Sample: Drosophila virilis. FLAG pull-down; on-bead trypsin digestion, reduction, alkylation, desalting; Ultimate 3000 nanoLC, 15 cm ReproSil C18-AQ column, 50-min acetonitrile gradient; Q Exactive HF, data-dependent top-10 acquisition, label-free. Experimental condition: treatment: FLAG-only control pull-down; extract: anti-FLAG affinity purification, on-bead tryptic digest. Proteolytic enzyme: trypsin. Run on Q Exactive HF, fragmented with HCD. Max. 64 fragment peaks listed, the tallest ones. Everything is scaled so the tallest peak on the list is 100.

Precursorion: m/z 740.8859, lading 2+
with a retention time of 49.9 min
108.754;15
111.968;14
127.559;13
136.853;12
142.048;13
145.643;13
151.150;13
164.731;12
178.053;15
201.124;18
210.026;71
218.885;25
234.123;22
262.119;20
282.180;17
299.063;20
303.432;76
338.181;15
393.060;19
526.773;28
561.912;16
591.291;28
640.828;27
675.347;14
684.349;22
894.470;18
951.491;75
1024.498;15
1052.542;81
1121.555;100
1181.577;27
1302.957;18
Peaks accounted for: 338.18 y2; 894.47 y7; 951.49 y8; 1052.54 y9; 526.77 y9 2+; 1181.58 y10; 591.29 y10 2+; 640.83 y11 2+; 684.35 y12 2+; 201.12 b2; 675.35 y12-H2O 2+; 282.18 b3-H2O
Best candidate: ISVETGGEKIEYR (confident, 99%)
Calculated mass: 1479.7569 Da | Precursor error: +0.2 ppm | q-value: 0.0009 | Protein: rRNA 2'-O-methyltransferase fibrillarin (Dvir\GJ21690, B4LL69) | Stretches of unproven order: G7-E11, Y12-R13